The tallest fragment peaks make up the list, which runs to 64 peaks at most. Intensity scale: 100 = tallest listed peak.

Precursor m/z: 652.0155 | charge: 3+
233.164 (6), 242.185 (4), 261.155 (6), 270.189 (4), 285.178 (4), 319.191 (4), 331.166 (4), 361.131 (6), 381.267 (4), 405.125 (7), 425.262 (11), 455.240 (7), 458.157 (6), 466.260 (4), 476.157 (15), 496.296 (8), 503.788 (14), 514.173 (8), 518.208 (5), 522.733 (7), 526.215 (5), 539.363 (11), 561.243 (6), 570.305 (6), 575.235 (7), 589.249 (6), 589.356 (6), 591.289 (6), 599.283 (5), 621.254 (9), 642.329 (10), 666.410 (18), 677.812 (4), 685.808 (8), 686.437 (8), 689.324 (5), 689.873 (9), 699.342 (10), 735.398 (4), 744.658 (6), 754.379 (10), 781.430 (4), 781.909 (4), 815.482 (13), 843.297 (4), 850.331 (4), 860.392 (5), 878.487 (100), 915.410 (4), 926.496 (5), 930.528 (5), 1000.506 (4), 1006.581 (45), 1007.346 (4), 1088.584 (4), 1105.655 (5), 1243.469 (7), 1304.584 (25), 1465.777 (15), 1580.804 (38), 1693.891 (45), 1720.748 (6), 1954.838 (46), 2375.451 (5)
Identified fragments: 425.262 is y3 | 496.296 is y4 | 666.410 is y6 | 781.430 is y7 | 878.487 is y8 | 1006.581 is y9 | 503.788 is y9^2 | 1105.655 is y10 | 689.873 is y13^2 | 1465.777 is y14 | 1580.804 is y15 | 1693.891 is y16 | 261.155 is b2 | 781.909 is y15-H2O^2 | 233.164 is a2 | 405.125 is int(DSSD) | 591.289 is int(PDGIAH)
Rank 1: FLIDSSDAVKPDGIAHIR (prob. 99%)
Modified residues: none; Theoretical neutral mass: 1953.0320 Da; Precursor error: -3.7 ppm; Source protein: Collagen alpha-3(VI) chain (Col6a3, E9PWQ3); Location: 1436-1453; Species: Mus musculus; Observed mass: 1953.025 Da; Peptide ends: one end was not made by the enzyme; Order taken from the database: F1-L2, S6-A8, G13-I14, H16-R18

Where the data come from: Sampled organism(s): Mus musculus. Cleavage enzyme: trypsin. Instrument of acquisition: timsTOF Pro. Multiply charged fragments may be listed at their singly charged m/z, since the data were charge-deconvoluted.